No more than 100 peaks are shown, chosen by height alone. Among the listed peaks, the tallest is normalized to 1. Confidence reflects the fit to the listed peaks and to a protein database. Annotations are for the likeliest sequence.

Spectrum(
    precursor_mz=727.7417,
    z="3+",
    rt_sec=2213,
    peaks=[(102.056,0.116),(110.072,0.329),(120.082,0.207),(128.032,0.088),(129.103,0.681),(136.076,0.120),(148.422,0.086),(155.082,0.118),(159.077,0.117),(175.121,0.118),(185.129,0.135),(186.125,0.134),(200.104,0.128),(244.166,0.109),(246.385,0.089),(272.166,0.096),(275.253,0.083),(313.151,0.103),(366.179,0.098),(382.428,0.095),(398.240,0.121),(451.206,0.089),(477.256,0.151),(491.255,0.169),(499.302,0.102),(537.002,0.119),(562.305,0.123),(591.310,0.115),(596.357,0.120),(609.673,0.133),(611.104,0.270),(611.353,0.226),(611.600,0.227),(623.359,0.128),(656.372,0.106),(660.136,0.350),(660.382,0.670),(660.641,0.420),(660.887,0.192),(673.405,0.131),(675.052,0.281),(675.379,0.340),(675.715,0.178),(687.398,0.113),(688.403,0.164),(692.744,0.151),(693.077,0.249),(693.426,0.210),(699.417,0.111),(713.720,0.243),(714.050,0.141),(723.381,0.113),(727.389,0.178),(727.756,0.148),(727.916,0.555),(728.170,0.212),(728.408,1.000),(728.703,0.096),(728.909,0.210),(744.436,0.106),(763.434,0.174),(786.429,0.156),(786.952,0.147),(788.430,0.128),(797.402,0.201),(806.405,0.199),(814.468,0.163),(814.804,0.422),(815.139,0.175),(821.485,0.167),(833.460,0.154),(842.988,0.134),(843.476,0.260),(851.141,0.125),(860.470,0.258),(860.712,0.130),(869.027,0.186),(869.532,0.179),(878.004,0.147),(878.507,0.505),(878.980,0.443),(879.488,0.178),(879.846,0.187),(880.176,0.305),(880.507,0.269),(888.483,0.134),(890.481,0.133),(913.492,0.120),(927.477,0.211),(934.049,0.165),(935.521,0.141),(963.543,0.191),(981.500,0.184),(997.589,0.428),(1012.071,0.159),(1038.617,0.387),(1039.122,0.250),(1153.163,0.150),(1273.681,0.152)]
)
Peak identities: 175.121: y1; 688.403: y6; 888.483: y8; 1273.681: y12; 786.429: y15^2; 963.543: y19^2; 1012.071: y20^2; 675.052: y20^3; 159.077: b2; 313.151: b4; 102.056: E immonium
ID: TGPGIAIQAVAEGKEAAISIER - 90%
Calculated mass: 2180.1801 Da; Precursor error: +10.6 ppm; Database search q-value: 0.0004; From protein: Dihydroprymidine dehydrogenase domain II, 4Fe-4S cluster (DEACI_4127, A0A8S0WRH5); Residues: 534-555; Protein's organism: Acididesulfobacillus acetoxydans; Neutral mass: 2180.203 Da

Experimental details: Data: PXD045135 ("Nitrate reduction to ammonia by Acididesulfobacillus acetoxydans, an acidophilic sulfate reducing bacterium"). The sample was obtained from Acididesulfobacillus acetoxydans. Recorded for this sample: strain: DSM 29876; material: cells; medium: anoxic basal medium with glycerol and yeast extract; time: mid-exponential phase; treatment: sulfate as electron acceptor (20 mM sulfate). Digestion of the proteins employed trypsin. Spectra from Orbitrap Exploris 480, fragmentation method HCD.